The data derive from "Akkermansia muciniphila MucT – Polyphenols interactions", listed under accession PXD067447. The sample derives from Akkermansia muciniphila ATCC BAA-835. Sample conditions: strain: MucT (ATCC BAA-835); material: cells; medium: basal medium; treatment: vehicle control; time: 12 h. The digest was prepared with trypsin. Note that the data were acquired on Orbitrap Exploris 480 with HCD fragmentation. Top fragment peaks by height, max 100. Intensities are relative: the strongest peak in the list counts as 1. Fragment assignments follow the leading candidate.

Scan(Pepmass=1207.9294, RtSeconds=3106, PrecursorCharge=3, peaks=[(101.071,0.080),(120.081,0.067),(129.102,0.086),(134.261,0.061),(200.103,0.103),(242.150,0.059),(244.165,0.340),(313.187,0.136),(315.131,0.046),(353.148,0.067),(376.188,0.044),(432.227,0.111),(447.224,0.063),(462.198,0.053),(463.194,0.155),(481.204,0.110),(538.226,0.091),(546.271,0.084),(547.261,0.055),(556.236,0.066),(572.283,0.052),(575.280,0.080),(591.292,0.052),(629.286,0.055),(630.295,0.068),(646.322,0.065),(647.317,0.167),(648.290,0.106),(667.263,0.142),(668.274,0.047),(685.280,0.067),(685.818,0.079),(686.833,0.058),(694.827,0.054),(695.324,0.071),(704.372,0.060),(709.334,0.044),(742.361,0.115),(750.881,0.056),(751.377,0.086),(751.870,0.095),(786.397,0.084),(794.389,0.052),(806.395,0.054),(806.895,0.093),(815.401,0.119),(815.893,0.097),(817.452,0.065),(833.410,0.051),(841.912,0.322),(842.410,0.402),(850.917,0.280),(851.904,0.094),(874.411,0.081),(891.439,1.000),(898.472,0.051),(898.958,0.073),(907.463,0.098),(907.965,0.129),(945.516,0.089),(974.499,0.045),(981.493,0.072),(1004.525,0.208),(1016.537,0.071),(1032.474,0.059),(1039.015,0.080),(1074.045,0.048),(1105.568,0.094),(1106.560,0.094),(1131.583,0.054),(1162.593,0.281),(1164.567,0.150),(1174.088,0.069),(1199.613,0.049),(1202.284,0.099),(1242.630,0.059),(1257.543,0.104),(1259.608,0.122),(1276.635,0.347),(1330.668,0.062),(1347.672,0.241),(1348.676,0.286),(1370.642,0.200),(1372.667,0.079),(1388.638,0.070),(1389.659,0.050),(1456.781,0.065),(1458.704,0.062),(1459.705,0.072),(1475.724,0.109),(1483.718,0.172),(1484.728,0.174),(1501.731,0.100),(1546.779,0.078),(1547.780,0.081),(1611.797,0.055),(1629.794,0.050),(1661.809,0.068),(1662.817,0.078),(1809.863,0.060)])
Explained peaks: imm Q (101.071) | imm F (120.081) | y1-H2O (129.102) | QA internal (200.103) | IQ internal (242.150) | y2 (244.165) | IQA internal (313.187) | QGE internal (315.131) | b4-H2O (353.148) | LFD internal (376.188) | y4 (432.227) | ALFD internal (447.224) | FDAQ internal (462.198) | b5-H2O (481.204) | b6-H2O (538.226) | y5 (546.271) | b6 (556.236) | PLHQD internal (591.292) | b12-H2O²⁺ (629.286) | y6-NH3 (630.295) | y6 (647.317) | b7-H2O (667.263) | b7 (685.280) | b13-H2O²⁺ (685.818) | b13²⁺ (694.827) | b13²⁺ M+1 (695.324) | PLHQDI internal (704.372) | b14-H2O²⁺ (742.361) | b14²⁺ (751.377) | y7 (794.389) | b15-H2O²⁺ (806.395) | b15-NH3²⁺ (806.895) | b15²⁺ (815.401) | b16-H2O²⁺ (841.912) | b16-NH3²⁺ (842.410) | b16²⁺ (850.917) | y8-NH3 (874.411) | y8 (891.439) | b17-NH3²⁺ (898.958) | b17²⁺ (907.463) | b17²⁺ M+1 (907.965) | y9 (1004.525) | b10 (1032.474) | y10 (1105.568) | y11 (1162.593) | b22-H2O²⁺ (1164.567) | b12-H2O (1257.543) | y12-NH3 (1259.608) | y12 (1276.635) | y13 (1347.672) | y13 M+1 (1348.676) | b13-H2O (1370.642) | b13 (1388.638) | y14-NH3 (1458.704) | y14-NH3 M+1 (1459.705) | y14 (1475.724) | b14-H2O (1483.718) | b14-H2O M+1 (1484.728) | b14 (1501.731) | y15 (1546.779) | y15 M+1 (1547.780) | b15-H2O (1611.797) | b15 (1629.794) | y16 (1661.809) | y16 M+1 (1662.817)
Rank 1: EPGSQGEPLHQDIIQALFDAQANGTLPFTNGMPK
Posterior probability: 99%
Competing matches: none
Mods: none
Molecular formula: C159H245N43O52S
Share of listed intensity explained: 78%
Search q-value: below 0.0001
Neutral mass: 3620.766 Da
Stretches of unproven order: E1-G6, P8-H10, Q11-I13, G31-M32, P33-K34